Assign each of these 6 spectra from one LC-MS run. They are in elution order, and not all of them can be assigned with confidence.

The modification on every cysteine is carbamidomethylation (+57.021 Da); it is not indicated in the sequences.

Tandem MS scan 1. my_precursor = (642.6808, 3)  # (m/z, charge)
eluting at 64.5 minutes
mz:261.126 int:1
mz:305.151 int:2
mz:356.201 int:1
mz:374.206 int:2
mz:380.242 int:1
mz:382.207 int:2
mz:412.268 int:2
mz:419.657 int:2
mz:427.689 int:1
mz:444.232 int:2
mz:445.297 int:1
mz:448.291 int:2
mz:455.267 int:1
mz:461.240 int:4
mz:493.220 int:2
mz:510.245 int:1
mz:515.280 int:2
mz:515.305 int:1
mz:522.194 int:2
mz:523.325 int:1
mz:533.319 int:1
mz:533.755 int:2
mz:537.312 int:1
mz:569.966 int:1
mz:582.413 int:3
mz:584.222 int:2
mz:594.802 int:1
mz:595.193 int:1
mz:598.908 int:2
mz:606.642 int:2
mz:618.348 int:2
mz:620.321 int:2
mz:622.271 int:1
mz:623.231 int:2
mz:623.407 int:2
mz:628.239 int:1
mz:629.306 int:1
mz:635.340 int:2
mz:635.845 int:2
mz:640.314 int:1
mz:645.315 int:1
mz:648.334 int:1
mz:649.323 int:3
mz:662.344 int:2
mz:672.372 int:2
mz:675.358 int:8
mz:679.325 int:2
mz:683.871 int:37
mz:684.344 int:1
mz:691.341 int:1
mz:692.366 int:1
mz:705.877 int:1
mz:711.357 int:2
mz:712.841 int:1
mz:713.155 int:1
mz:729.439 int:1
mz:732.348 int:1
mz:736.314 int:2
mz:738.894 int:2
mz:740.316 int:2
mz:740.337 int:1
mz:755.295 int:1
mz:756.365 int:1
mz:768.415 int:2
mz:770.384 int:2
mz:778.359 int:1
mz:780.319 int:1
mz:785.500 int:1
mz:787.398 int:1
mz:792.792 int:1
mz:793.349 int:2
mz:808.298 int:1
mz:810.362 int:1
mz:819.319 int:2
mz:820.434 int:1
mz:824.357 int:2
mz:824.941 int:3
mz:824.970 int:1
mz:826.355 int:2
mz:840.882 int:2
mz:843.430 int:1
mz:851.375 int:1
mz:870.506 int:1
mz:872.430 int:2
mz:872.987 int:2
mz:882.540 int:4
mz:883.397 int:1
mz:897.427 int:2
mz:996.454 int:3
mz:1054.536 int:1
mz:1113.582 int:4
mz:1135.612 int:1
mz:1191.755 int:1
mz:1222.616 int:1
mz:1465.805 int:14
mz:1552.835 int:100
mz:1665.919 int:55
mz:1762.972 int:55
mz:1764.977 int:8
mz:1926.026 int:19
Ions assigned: 1113.582 (y11), 635.340 (y12^2), 683.871 (y13^2), 1465.805 (y14), 1552.835 (y15), 1665.919 (y16), 1762.972 (y17), 261.126 (b2), 374.206 (b3), 461.240 (b4), 675.358 (y13-17^2), 768.415 (y15-17^2), 872.987 (y17-18^2), 1926.026 (prec), 635.845 (y12^2 M+1)
Rank 1: YPISVPRPQCGGGLLGVR
Conf.: probable, 90%
Theoretical neutral mass: 1925.0305 Da; Precursor error: -5.2 ppm; Observed mass: 1925.021 Da; Stretches of unproven order: P8-R18

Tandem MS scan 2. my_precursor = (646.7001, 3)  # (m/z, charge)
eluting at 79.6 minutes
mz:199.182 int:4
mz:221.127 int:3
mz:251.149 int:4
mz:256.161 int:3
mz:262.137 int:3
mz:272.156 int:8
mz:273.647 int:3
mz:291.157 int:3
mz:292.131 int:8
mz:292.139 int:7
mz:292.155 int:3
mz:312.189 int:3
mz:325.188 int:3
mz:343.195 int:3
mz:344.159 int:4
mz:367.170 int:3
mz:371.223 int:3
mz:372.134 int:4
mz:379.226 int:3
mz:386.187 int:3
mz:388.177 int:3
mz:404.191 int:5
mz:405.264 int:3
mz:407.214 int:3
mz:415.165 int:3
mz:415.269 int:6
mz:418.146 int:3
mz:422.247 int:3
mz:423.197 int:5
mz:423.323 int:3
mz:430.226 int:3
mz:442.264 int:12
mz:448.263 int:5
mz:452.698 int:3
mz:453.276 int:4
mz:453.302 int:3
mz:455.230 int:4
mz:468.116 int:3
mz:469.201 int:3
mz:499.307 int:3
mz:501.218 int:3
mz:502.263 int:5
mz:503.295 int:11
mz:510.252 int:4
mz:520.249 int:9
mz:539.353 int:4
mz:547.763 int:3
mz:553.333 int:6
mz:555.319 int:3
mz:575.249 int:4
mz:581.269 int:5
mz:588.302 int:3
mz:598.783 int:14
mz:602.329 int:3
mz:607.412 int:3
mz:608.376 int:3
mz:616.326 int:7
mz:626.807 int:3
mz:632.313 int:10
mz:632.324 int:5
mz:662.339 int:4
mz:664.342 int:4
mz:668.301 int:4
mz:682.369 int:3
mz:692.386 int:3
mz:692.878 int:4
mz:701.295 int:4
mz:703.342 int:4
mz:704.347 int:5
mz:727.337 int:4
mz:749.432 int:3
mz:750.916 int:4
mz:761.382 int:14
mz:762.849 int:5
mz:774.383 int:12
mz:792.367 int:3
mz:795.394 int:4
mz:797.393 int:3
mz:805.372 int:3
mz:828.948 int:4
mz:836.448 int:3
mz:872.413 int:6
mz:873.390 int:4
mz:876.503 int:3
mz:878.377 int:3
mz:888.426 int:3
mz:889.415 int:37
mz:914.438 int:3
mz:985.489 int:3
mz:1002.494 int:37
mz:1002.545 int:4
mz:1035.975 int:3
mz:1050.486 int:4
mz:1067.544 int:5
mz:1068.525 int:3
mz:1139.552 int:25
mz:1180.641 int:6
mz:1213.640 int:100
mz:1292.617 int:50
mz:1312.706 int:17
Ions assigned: 503.295 (y4), 632.324 (y5), 761.382 (y6), 502.263 (y8^2), 1213.640 (y10), 1312.706 (y11), 692.386 (y12^2), 371.223 (b4), 442.264 (b5), 872.413 (y7-18), 873.390 (y7-17), 985.489 (y8-18), 608.376 (b7-18), 343.195 (internal-SALA), 501.218 (internal-LEEE)
Rank 1: GIISALAVPLLEEENNKK
Conf.: confident, 99%
Theoretical neutral mass: 1937.0833 Da; Precursor error: -2.5 ppm; Protein match: Apolipoprotein Bb, tandem duplicate 1 (APOB, A0A674EHA9); Residues: 150-167; Observed mass: 1937.078 Da; Stretches of unproven order: G1-S4, P9-L10, L11-E12, N15-K18

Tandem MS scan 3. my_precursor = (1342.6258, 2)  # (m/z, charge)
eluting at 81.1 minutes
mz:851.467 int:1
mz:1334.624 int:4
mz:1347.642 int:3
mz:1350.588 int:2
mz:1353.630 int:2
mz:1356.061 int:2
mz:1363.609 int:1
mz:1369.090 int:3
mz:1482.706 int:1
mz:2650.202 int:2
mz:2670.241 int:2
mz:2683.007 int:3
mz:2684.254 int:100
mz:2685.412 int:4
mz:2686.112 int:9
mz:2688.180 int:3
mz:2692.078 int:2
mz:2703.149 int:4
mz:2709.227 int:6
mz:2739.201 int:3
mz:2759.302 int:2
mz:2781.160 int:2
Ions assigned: 1363.609 (y12-17), 2684.254 (prec)
Rank 1: YAEENNGINVVTGPIFDNNYDGLR
Conf.: possible, 60%
Observed mass: 2683.237 Da

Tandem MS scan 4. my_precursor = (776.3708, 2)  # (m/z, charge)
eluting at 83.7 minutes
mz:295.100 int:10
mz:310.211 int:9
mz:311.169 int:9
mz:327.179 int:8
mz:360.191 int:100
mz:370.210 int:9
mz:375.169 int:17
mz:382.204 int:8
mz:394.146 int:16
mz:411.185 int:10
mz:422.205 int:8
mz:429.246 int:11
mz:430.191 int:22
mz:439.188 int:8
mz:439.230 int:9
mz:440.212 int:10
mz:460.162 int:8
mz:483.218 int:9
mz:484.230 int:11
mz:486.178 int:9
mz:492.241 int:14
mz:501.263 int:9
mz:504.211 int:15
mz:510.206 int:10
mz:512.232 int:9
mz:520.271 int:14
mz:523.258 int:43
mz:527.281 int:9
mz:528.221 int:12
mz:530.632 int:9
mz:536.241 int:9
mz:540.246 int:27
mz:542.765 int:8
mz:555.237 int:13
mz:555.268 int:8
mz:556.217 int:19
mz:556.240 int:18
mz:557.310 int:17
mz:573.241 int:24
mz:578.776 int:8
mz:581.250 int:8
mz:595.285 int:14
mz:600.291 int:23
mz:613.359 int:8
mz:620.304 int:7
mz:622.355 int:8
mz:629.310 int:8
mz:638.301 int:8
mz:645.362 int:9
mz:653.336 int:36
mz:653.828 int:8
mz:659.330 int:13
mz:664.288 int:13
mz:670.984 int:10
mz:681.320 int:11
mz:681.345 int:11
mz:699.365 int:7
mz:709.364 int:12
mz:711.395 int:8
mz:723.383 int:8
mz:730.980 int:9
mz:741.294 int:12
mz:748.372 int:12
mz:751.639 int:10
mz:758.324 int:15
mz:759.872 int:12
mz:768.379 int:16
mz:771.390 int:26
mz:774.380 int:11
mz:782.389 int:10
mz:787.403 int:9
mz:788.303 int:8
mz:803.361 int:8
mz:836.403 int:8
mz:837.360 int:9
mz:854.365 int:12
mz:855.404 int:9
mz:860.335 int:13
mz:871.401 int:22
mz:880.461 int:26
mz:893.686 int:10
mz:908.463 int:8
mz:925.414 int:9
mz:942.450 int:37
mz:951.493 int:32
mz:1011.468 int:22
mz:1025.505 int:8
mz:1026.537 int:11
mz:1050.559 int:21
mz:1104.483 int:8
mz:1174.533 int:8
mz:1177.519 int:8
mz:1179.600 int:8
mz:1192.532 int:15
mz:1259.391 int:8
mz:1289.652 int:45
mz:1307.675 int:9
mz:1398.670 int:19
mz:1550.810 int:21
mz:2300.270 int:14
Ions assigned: 360.191 (y3), 523.258 (y4), 681.320 (y6), 908.463 (y8), 460.162 (b5), 573.241 (b6), 758.324 (b8), 871.401 (b9), 942.450 (b10), 1192.532 (b12), 555.237 (b6-18), 556.217 (b6-17), 741.294 (b8-17), 925.414 (b10-17), 1011.468 (b11-18), 1174.533 (b12-18), 370.210 (internal-ANLA)
Rank 1: GNACGIANLASYPIM
Conf.: confident, 99%
Theoretical neutral mass: 1550.7221 Da; Precursor error: +3.2 ppm; Observed mass: 1550.727 Da; Stretches of unproven order: G1-G5, P13-M15

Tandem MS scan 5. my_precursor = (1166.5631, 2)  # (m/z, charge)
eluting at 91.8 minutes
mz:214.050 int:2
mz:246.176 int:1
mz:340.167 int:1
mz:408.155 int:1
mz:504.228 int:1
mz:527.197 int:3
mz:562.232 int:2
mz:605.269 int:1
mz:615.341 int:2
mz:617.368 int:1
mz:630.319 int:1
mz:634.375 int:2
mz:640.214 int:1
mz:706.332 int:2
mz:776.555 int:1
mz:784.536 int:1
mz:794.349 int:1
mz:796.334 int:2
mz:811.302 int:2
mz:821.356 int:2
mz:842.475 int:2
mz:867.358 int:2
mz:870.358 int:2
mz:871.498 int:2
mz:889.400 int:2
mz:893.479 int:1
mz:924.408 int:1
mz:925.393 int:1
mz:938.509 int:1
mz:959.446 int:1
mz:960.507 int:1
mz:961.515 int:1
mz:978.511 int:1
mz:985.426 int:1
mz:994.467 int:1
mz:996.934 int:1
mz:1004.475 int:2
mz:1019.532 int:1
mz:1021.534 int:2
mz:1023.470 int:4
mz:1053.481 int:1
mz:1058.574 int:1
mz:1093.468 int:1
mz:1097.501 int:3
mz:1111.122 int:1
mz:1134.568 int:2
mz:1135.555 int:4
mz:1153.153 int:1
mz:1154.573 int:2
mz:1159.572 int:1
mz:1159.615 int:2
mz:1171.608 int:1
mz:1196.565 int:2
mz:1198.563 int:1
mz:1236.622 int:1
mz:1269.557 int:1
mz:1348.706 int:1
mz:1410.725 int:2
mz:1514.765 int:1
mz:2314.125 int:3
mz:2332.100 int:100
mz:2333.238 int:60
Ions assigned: 706.332 (y6), 821.356 (y7), 1097.501 (y9), 1196.565 (y10), 1019.532 (y18^2), 811.302 (b7), 924.408 (b8), 1023.470 (b9), 1348.706 (b12), 562.232 (b5-64), 1134.568 (prec-64^2)
Rank 1: M[Oxidation]M[Oxidation]PYAANLVLVLYDCSGNLR
Conf.: probable, 90%
Theoretical neutral mass: 2331.1061 Da; Precursor error: +2.4 ppm; Observed mass: 2331.112 Da; Stretches of unproven order: P3-N7, C15-R20

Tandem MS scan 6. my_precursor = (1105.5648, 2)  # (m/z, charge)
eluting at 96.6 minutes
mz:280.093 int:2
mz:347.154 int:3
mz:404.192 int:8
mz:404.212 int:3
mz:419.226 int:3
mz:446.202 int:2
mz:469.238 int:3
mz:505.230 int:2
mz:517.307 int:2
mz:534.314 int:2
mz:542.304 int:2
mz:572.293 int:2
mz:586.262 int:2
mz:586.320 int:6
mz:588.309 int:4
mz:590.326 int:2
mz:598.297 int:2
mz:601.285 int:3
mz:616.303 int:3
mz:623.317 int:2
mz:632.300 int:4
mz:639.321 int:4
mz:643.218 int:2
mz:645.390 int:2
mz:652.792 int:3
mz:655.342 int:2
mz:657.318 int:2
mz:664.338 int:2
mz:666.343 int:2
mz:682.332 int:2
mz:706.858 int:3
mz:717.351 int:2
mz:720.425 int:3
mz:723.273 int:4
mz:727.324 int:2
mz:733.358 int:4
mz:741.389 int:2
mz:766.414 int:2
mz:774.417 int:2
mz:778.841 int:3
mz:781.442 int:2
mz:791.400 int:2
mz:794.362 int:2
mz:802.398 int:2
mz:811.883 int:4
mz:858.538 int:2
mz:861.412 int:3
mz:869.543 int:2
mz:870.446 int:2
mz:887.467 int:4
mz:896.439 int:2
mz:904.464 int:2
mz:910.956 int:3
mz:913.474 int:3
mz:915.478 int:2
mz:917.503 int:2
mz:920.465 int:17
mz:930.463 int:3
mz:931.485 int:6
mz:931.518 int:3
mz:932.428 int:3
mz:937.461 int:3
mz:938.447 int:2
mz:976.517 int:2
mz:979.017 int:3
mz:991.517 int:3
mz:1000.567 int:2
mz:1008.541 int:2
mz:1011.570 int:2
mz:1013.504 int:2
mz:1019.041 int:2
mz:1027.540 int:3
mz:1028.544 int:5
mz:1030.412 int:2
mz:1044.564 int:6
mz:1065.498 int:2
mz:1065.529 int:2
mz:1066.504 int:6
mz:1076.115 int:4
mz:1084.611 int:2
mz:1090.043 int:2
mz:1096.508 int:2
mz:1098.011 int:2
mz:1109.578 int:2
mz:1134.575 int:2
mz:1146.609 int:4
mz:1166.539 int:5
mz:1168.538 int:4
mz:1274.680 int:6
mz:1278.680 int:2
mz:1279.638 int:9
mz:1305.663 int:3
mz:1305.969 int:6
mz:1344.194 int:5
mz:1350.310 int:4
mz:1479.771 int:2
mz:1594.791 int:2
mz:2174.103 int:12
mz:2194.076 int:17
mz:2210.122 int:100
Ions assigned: 404.192 (y3), 632.300 (y5), 733.358 (y6), 1065.498 (y9), 1166.539 (y10), 1279.638 (y11), 1594.791 (y14), 469.238 (b5), 616.303 (b6), 717.351 (b7), 931.485 (b9), 1044.564 (b10), 910.956 (y16-18^2), 598.297 (b6-18), 913.474 (b9-18), 1027.540 (b10-17), 588.309 (a6)
Rank 1: GISNPFTTLITQGFTDICPK
Conf.: confident, 99%
Theoretical neutral mass: 2209.1089 Da; Precursor error: +2.8 ppm; Observed mass: 2209.115 Da; Stretches of unproven order: G1-P5, T8-L9, Q12-F14, D16-I17, C18-K20

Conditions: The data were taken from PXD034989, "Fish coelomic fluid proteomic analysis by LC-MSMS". Digestion: trypsin. For these measurements the instrument was timsTOF Pro.